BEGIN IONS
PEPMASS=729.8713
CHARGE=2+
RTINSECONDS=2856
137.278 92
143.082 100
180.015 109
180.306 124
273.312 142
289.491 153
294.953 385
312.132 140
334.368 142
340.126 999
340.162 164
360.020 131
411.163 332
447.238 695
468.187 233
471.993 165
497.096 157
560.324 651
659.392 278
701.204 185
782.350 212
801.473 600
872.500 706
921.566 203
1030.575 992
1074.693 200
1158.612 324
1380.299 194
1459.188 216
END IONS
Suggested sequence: EGGGGAGTAAAVLGGWK
P(correct): 0.90
Precursor mass error: +1.2 ppm; Matched intensity: 64%; Bonds covered: 6 of 16; Protein: Pleckstrin homology domain-containing family H member 3 (PLEKHH3, Q7Z736); Precursor neutral mass: 1457.728 Da; Residues whose order the peaks leave open: E1-A6, G7-T8, G14-K17
Explained peaks: 143.082 -> internal AA | 340.126 -> b5-H2O | 411.163 -> b6-H2O | 447.238 -> y4 | 468.187 -> b7-H2O | 560.324 -> y5 | 659.392 -> y6 | 782.350 -> b11-H2O | 801.473 -> y8 | 872.500 -> y9 | 1030.575 -> y11

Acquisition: The sample derives from Homo sapiens. Enzyme used for proteolysis: trypsin. Fragmentation mode: HCD.